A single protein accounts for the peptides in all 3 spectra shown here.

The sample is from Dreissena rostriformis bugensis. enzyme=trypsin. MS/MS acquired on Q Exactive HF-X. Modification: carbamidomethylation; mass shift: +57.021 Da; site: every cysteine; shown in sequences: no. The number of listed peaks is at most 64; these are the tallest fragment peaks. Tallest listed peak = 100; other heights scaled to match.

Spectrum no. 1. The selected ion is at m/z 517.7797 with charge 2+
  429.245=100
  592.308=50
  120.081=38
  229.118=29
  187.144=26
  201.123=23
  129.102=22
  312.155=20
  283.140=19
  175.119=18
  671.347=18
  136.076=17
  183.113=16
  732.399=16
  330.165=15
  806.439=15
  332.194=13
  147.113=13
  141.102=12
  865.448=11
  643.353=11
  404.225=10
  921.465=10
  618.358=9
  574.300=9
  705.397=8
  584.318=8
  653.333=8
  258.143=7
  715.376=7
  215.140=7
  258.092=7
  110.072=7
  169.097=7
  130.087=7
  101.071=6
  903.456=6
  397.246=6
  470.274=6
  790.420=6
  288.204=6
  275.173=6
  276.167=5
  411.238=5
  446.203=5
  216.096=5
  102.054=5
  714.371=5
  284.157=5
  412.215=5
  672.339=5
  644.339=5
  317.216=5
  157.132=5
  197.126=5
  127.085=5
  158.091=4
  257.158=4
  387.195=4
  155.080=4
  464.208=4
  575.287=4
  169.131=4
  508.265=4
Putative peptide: LDTIYPGQK (prob. 0.99)
Peak assignments:
  429.245=100 = y(4)
  592.308=50 = y(5)
  120.081=38 = ?
  229.118=29 = b(2)
  187.144=26 = TI-CO internal
  201.123=23 = a(2)
  129.102=22 = y(1)-H2O
  312.155=20 = b(3)-H2O
  283.140=19 = PGQ internal
  175.119=18 = ?
  671.347=18 = ?
  136.076=17 = imm Y
  183.113=16 = ?
  732.399=16 = ?
  330.165=15 = b(3)
  806.439=15 = y(7)
  332.194=13 = y(3)
  147.113=13 = y(1)
  141.102=12 = ?
  865.448=11 = ?
  643.353=11 = ?
  404.225=10 = ?
  921.465=10 = y(8)
  618.358=9 = ?
  574.300=9 = ?
  705.397=8 = y(6)
  584.318=8 = ?
  653.333=8 = ?
  258.143=7 = y(2)-NH3
  715.376=7 = ?
  215.140=7 = TI internal
  258.092=7 = ?
  110.072=7 = ?
  169.097=7 = ?
  130.087=7 = y(1)-NH3
  101.071=6 = imm Q
  903.456=6 = y(8)-H2O
  397.246=6 = ?
  470.274=6 = ?
  790.420=6 = ?
  288.204=6 = ?
  275.173=6 = y(2)
  276.167=5 = ?
  411.238=5 = y(4)-H2O
  446.203=5 = YPGQ internal
  216.096=5 = ?
  102.054=5 = ?
  714.371=5 = ?
  284.157=5 = ?
  412.215=5 = y(4)-NH3
  672.339=5 = ?
  644.339=5 = ?
  317.216=5 = ?
  157.132=5 = ?
  197.126=5 = ?
  127.085=5 = PG-CO internal
  158.091=4 = ?
  257.158=4 = ?
  387.195=4 = ?
  155.080=4 = PG internal
  464.208=4 = ?
  575.287=4 = y(5)-NH3
  169.131=4 = ?
  508.265=4 = ?

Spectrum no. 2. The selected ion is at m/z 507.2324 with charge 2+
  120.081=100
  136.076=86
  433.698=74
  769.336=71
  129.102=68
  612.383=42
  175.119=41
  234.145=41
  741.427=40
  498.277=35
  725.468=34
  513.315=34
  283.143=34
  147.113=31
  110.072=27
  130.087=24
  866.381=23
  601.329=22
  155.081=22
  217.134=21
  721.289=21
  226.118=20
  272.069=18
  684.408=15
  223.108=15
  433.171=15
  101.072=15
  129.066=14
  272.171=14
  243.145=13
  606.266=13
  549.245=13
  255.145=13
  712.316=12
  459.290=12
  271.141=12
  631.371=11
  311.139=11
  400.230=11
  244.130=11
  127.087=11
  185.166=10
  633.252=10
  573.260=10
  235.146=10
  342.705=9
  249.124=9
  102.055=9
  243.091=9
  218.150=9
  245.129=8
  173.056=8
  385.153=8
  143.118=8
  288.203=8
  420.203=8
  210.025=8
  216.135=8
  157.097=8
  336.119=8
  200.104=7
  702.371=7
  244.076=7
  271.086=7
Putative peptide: FPGYDAESK (prob. 0.99)
Peak assignments:
  120.081=100 = imm F
  136.076=86 = imm Y
  433.698=74 = y(8)^2+
  769.336=71 = y(7)
  129.102=68 = y(1)-H2O
  612.383=42 = ?
  175.119=41 = ?
  234.145=41 = y(2)
  741.427=40 = ?
  498.277=35 = ?
  725.468=34 = ?
  513.315=34 = ?
  283.143=34 = ?
  147.113=31 = y(1)
  110.072=27 = ?
  130.087=24 = y(1)-NH3
  866.381=23 = y(8)
  601.329=22 = ?
  155.081=22 = ?
  217.134=21 = a(2)
  721.289=21 = ?
  226.118=20 = ?
  272.069=18 = ?
  684.408=15 = ?
  223.108=15 = ?
  433.171=15 = PGYD internal
  101.072=15 = ?
  129.066=14 = ?
  272.171=14 = ?
  243.145=13 = ?
  606.266=13 = ?
  549.245=13 = y(5)
  255.145=13 = ?
  712.316=12 = y(6)
  459.290=12 = ?
  271.141=12 = ?
  631.371=11 = ?
  311.139=11 = ?
  400.230=11 = ?
  244.130=11 = ?
  127.087=11 = ?
  185.166=10 = ?
  633.252=10 = PGYDAE internal
  573.260=10 = ?
  235.146=10 = y(2) isotope
  342.705=9 = ?
  249.124=9 = ?
  102.055=9 = imm E
  243.091=9 = ?
  218.150=9 = ?
  245.129=8 = b(2)
  173.056=8 = ?
  385.153=8 = ?
  143.118=8 = ?
  288.203=8 = ?
  420.203=8 = ?
  210.025=8 = ?
  216.135=8 = y(2)-H2O
  157.097=8 = ?
  336.119=8 = GYD internal
  200.104=7 = ?
  702.371=7 = ?
  244.076=7 = ?
  271.086=7 = ?

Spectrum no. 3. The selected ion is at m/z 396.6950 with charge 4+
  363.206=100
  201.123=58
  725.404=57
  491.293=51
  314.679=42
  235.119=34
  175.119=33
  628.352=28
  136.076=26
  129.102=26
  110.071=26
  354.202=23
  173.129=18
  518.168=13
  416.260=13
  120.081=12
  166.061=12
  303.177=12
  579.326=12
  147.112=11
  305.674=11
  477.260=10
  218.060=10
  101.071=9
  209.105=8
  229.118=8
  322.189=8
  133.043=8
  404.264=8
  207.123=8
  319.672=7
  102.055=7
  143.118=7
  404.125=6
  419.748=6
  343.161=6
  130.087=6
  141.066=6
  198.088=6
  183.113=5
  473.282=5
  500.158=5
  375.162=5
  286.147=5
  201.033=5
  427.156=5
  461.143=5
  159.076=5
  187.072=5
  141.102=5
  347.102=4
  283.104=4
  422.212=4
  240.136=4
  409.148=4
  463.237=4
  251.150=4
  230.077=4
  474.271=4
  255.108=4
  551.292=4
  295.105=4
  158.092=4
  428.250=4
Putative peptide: GCADGGIDIPHSTKR (prob. 0.99)
Peak assignments:
  363.206=100 = y(6)^2+
  201.123=58 = ID-CO internal
  725.404=57 = y(6)
  491.293=51 = y(4)
  314.679=42 = y(5)^2+
  235.119=34 = PH internal
  175.119=33 = y(1)
  628.352=28 = y(5)
  136.076=26 = ?
  129.102=26 = ?
  110.071=26 = imm H
  354.202=23 = y(6)-H2O^2+
  173.129=18 = ?
  518.168=13 = b(6)
  416.260=13 = ?
  120.081=12 = ?
  166.061=12 = ?
  303.177=12 = ?
  579.326=12 = ?
  147.112=11 = ?
  305.674=11 = y(5)-H2O^2+
  477.260=10 = y(8)^2+
  218.060=10 = b(2)
  101.071=9 = ?
  209.105=8 = ?
  229.118=8 = ID internal
  322.189=8 = ?
  133.043=8 = imm C(cam)
  404.264=8 = y(3)
  207.123=8 = PH-CO internal
  319.672=7 = ?
  102.055=7 = ?
  143.118=7 = ?
  404.125=6 = b(4)
  419.748=6 = y(7)^2+
  343.161=6 = DGGI internal
  130.087=6 = ?
  141.066=6 = ?
  198.088=6 = ?
  183.113=5 = ?
  473.282=5 = y(4)-H2O
  500.158=5 = b(6)-H2O
  375.162=5 = ?
  286.147=5 = ?
  201.033=5 = ?
  427.156=5 = ?
  461.143=5 = b(5)
  159.076=5 = AD-CO internal
  187.072=5 = AD internal
  141.102=5 = ?
  347.102=4 = CAD internal
  283.104=4 = ?
  422.212=4 = ?
  240.136=4 = ?
  409.148=4 = ?
  463.237=4 = ?
  251.150=4 = ?
  230.077=4 = DGG internal
  474.271=4 = y(4)-NH3
  255.108=4 = ?
  551.292=4 = PHSTK internal
  295.105=4 = ?
  158.092=4 = y(1)-NH3
  428.250=4 = ?

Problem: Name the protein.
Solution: Large ribosomal subunit protein uL18 (DPMN_151457, A0A9D4J6Z2, Dreissena polymorpha).

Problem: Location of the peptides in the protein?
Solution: LDTIYPGQK (115-123), GCADGGIDIPHSTKR (165-179), FPGYDAESK (180-188).

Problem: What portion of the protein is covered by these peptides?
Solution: 33 of 299 amino acid residues (11%).